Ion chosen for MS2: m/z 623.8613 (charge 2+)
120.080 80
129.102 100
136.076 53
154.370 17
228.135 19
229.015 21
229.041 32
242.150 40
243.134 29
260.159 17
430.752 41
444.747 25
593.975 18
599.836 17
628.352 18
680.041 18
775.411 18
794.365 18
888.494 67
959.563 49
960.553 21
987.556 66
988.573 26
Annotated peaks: 260.16 y2, 628.35 b5, 775.41 b6, 888.49 b7, 444.75 b7++, 987.56 b8, 242.15 y2-H2O, 243.13 y2-NH3, 959.56 a8, 120.08 immonium F
Top candidate: KRDVEFLVQL
Probability: 90%
PTMs: none
Matched intensity: 50%
Precursor neutral mass: 1245.708 Da

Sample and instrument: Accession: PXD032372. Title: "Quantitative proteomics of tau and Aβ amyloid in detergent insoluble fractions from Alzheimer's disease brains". Derived from Homo sapiens. Sample details: material: frontal cortex; clinical group: Alzheimer's disease. Digest: Lys-N. Instrument: Orbitrap Eclipse (fragmentation by HCD).